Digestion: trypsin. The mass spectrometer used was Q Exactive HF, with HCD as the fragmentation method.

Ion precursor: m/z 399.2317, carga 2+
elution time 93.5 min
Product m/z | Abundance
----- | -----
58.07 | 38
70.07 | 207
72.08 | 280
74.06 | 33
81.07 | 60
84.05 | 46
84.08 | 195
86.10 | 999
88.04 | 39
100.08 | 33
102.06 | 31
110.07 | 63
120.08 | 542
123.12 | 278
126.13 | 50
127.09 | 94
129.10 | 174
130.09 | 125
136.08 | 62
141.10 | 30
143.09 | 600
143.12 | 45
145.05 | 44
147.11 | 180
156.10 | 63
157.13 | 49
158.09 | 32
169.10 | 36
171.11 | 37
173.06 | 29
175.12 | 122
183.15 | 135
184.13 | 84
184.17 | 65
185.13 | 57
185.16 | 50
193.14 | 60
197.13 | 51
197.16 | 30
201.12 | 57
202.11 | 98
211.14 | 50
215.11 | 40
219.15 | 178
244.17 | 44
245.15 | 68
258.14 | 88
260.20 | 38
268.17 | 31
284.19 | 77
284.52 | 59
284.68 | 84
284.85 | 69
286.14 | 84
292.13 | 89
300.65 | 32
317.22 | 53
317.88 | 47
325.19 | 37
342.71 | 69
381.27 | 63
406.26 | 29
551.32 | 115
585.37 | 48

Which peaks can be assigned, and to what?
86.10 [Imm-L/I]; 120.08 [Imm-F]; 72.08 [Imm-V]; 84.08 [Imm-K-17]; 147.11 [y1]; 219.15 [a2]; 129.10 [y1-18]; 130.09 [y1-17]; 551.32 [y5]; 292.13 [int SFG]; 317.22 [y3]; 260.20 [y2]

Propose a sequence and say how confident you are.
FVSFGLK
Probability correct: 0.95

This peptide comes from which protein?
Laminin-like protein epi-1 (epi-1, Q21313, Caenorhabditis elegans), residues 3636 to 3642; number of other genes with the same peptide: 1.